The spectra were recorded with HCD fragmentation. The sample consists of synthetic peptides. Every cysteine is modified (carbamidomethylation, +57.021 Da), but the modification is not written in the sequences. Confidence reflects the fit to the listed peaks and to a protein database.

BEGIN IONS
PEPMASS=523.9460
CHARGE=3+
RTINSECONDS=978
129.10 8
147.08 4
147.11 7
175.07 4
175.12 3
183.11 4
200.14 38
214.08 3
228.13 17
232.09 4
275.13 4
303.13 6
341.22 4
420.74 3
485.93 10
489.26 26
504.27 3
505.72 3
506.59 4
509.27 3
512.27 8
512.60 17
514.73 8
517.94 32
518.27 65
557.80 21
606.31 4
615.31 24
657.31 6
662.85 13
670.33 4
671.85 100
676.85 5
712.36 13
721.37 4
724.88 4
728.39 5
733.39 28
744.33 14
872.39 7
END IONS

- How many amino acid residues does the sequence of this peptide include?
  The peptide is 13 residues long.

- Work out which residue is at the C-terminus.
  It is lysine (K).

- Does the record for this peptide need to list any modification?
  No modifications to list.

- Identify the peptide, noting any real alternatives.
  NLLDHHRIHTGEK, 0.99

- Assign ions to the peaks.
  129.10,y1-H2O
147.11,y1
200.14,a2
228.13,b2
341.22,b3
420.74,y7++
485.93,y12+++
489.26,y8++
517.94,parent-H2O+++
518.27,parent-NH3+++
557.80,y9++
606.31,y10-H2O++
615.31,y10++
662.85,y11-H2O++
671.85,y11++
712.36,b12++
728.39,y12++